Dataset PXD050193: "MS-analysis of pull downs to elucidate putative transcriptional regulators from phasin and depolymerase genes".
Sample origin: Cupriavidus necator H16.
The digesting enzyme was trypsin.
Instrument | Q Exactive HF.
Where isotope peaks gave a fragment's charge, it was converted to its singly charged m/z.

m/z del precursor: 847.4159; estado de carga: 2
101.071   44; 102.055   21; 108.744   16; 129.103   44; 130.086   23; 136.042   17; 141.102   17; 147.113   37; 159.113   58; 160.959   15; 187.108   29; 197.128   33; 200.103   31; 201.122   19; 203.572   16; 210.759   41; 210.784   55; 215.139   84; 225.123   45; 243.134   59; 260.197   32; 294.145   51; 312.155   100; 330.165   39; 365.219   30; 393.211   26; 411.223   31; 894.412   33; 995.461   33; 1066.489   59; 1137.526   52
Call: ELSVQAATGSNSSSDLK
Probability: 0.99
Modified residues: none | Theoretical neutral mass: 1692.8166 Da | Precursor mass error: +0.4 ppm | Backbone bonds with an ion: 8 of 16 | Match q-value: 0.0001
Labelled peaks: 101.071 Imm-Q, 102.055 a1, 129.103 y1-H2O, 130.086 y1-NH3, 147.113 y1, 159.113 internal-SV-CO, 187.108 internal-SV, 200.103 internal-QA, 201.122 internal-LS, 215.139 a2, 225.123 b2-H2O, 243.134 b2, 260.197 y2, 312.155 b3-H2O, 330.165 b3, 411.223 b4-H2O, 894.412 y9, 995.461 y10, 1066.489 y11, 1137.526 y12